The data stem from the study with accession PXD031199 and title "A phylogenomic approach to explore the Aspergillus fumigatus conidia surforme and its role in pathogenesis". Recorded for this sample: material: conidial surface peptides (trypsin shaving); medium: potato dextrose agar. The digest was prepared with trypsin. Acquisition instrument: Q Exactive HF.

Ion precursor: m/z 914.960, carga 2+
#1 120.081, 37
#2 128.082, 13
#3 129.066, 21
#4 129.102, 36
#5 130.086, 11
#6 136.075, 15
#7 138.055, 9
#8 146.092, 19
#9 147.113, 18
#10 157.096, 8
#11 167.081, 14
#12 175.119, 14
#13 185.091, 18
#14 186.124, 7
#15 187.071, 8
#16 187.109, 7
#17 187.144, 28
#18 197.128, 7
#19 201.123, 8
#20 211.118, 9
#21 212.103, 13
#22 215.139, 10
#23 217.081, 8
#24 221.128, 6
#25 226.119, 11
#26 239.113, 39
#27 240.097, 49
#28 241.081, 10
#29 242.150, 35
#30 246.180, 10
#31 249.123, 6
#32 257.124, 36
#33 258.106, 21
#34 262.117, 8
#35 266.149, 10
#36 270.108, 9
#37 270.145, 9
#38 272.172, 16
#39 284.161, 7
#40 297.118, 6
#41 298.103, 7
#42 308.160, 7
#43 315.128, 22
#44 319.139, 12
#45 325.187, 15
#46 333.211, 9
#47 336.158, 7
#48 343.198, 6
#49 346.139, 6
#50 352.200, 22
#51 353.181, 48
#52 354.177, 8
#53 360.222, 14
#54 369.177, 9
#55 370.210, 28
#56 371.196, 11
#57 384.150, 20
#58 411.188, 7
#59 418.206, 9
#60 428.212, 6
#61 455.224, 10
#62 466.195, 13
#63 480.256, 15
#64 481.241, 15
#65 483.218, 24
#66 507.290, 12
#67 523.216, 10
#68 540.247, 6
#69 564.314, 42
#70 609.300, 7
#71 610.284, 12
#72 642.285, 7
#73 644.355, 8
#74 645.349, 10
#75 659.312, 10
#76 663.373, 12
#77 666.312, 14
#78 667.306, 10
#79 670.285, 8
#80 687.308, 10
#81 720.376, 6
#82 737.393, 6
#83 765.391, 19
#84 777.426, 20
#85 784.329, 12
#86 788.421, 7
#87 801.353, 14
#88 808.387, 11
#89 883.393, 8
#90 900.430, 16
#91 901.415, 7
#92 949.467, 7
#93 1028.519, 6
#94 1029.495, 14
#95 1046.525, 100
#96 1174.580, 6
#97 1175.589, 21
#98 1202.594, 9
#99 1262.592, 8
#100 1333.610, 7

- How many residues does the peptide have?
  Peptide length = 17 residues.

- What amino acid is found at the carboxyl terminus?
  Lysine, K.

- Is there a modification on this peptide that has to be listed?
  No, there is none to report.

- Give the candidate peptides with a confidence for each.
  QQLQEGVPGDNVGFNVK, confident

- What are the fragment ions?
  - 120.081: imm(F)
- 129.102: y1-H2O
- 130.086: y1-NH3
- 147.113: y1
- 157.096: int. GV
- 187.071: int. EG
- 197.128: int. VP
- 239.113: b2-H2O
- 240.097: b2-NH3
- 242.150: int. QL
- 246.180: y2
- 257.124: b2
- 258.106: int. QE
- 262.117: int. FN
- 270.108: int. PGD
- 297.118: int. QEG-H2O
- 315.128: int. QEG
- 319.139: int. GFN
- 343.198: y3-NH3
- 352.200: b3-H2O
- 353.181: b3-NH3
- 360.222: y3
- 369.177: int. VPGD
- 370.210: b3
- 384.150: int. PGDN
- 418.206: int. NVGF
- 428.212: int. LQEG
- 480.256: b4-H2O
- 481.241: b4-NH3
- 483.218: int. PGDNV
- 507.290: y4
- 564.314: y5
- 609.300: b5-H2O
- 610.284: b5-NH3
- 663.373: y6
- 666.312: b6-H2O
- 667.306: b6-NH3
- 765.391: b7-H2O
- 777.426: y7
- 949.467: y9
- 1028.519: y10-H2O
- 1029.495: y10-NH3
- 1046.525: y10
- 1202.594: y12